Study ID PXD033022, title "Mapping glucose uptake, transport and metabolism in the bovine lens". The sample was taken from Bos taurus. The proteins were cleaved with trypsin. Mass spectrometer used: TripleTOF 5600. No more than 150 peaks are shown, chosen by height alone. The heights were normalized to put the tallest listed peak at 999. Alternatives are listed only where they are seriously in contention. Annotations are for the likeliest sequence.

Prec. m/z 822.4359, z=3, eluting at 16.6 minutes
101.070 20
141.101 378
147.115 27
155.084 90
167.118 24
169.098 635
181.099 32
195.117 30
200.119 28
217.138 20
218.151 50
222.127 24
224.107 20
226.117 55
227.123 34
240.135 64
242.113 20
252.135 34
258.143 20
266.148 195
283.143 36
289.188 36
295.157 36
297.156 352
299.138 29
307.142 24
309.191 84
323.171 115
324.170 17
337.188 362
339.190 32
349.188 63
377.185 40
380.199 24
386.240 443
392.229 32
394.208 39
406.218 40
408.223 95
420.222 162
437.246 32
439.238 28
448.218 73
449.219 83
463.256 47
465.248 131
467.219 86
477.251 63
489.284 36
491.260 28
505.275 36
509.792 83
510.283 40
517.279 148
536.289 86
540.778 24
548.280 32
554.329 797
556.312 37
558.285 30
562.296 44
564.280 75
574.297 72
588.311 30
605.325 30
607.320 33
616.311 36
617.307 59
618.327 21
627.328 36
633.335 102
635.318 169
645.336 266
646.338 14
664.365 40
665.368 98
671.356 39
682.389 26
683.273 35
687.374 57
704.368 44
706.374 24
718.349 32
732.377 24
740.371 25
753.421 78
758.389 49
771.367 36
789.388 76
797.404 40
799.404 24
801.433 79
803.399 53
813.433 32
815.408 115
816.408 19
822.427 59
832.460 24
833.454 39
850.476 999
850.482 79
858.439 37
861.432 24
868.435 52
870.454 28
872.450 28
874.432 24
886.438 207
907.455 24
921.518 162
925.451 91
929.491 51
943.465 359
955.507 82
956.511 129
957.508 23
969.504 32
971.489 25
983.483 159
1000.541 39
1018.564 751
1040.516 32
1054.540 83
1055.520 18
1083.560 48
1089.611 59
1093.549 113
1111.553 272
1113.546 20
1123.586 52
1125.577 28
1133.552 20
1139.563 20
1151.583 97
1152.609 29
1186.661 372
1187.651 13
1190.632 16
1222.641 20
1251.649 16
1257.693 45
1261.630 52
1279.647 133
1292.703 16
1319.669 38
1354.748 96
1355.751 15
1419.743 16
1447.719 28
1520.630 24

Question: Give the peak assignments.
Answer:
- 147.12: y1 +K
- 218.15: y2 +A
- 289.19: y3 +A
- 386.24: y4 +P
- 554.33: y6 +PA
- 682.39: y7 +Q
- 753.42: y8 +A
- 850.48: y9 +P
- 921.52: y10 +A
- 1018.56: y11 +P
- 509.79: y11²⁺
- 1089.61: y12 +A
- 1186.66: y13 +P
- 1257.69: y14 +A
- 1354.75: y15 +P
- 226.12: b3 +AGP
- 323.17: b4 +P
- 420.22: b5 +P
- 477.25: b6 +G
- 574.30: b7 +P
- 645.34: b8 +A
- 799.40: b10 +PG
- 886.44: b11 +S
- 943.47: b12 +G
- 1040.52: b13 +P
- 1111.55: b14 +A
- 1279.65: b16 +PA
- 1447.72: b18 +PA
- 665.37: y7-NH3
- 833.45: y9-NH3
- 627.33: b8-H2O
- 868.44: b11-H2O
- 925.45: b12-H2O
- 1093.55: b14-H2O
- 1261.63: b16-H2O
- 101.07: a2
- 392.23: a5
- 1083.56: a14
- 1251.65: a16
- 1419.74: a18
- 141.10: internal PA-CO
- 169.10: internal PA
- 240.14: internal APA
- 242.11: internal PGS
- 252.14: internal GPP
- 266.15: internal PAP
- 297.16: internal PAQ
- 299.14: internal PGSG
- 337.19: internal PAPA
- 349.19: internal GPPP
- 394.21: internal PAQP
- 408.22: internal PAPAA
- 465.25: internal PAPAQ
- 505.28: internal PAPAPA
- 517.28: internal PPPGPA
- 562.30: internal PAPAQP
- 646.34: b8 isotope
- 1355.75: y15 isotope

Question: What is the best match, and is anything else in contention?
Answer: AGPPPGPAPGSGPAPAPAPAPAQPAPAAK (prob. 99%)

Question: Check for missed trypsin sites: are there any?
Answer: None present.